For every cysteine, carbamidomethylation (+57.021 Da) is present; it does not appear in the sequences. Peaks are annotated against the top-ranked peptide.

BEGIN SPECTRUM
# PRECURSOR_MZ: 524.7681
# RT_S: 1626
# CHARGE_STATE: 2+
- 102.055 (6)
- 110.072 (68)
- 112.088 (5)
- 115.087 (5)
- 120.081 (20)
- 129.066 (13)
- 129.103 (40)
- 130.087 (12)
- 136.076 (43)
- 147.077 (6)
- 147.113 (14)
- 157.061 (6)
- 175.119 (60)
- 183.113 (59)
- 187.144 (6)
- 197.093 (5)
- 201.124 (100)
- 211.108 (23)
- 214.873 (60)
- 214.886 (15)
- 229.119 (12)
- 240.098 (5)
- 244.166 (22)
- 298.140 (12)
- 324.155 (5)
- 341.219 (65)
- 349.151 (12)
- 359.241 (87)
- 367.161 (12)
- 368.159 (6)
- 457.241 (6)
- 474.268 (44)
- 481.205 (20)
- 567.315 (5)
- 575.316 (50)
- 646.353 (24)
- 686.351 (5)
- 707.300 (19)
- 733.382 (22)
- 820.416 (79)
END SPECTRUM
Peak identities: y1+ = 175.12, y3+ = 359.24, y4+ = 474.27, y5+ = 575.32, y6+ = 646.35, y7+ = 733.38, y8+ = 820.42, b2+ = 229.12, y4-NH3+ = 457.24, b2-H2O+ = 211.11, b3-H2O+ = 298.14, a1+ = 102.06, a2+ = 201.12, immonium R-NH3 = 112.09
Assignment: EVSSATN(+0.98)ALR [firm]
Precursor error: +1.9 ppm
Share of listed intensity explained: 49%
Species: Homo sapiens
Observed mass: 1047.522 Da

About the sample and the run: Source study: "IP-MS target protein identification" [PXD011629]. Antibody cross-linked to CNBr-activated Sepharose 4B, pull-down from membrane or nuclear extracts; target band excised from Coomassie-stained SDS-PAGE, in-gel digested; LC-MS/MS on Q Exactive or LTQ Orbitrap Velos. The sample: material: SDS-PAGE gel band of immunoprecipitate; treatment: immunoprecipitation with monoclonal antibody; extract: antibody pull-down, in-gel digest. Proteins were proteolysed with trypsin. Fragmentation was carried out by HCD.